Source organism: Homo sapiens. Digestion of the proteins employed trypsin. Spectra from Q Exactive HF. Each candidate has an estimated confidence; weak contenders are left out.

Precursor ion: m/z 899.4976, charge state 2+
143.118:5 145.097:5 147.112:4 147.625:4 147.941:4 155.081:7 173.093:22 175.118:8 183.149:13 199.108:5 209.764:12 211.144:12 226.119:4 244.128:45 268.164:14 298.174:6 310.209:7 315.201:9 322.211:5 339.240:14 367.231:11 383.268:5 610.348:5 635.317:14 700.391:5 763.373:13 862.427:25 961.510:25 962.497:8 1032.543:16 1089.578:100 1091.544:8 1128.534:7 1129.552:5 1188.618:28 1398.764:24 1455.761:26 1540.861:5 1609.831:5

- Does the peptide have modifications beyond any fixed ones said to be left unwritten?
  None.

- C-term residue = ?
  R = arginine.

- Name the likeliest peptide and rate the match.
  - TAAVGPLVGAVVQGTNSTR | 99%

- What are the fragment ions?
  a2 = 145.097 | b2-H2O = 155.081 | b2 = 173.093 | y1 = 175.118 | internal-PL-CO = 183.149 | internal-PL = 211.144 | b3-H2O = 226.119 | b3 = 244.128 | internal-GPL = 268.164 | internal-PLV = 310.209 | internal-VGPL = 367.231 | b7 = 610.348 | y6 = 635.317 | y7 = 763.373 | y8 = 862.427 | y9 = 961.510 | y10 = 1032.543 | y11 = 1089.578 | y12 = 1188.618 | y14 = 1398.764

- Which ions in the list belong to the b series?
  b2, b3 and b7.

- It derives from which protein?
  Glycerol kinase 2 (GK2, Q14410), residues 6 to 24.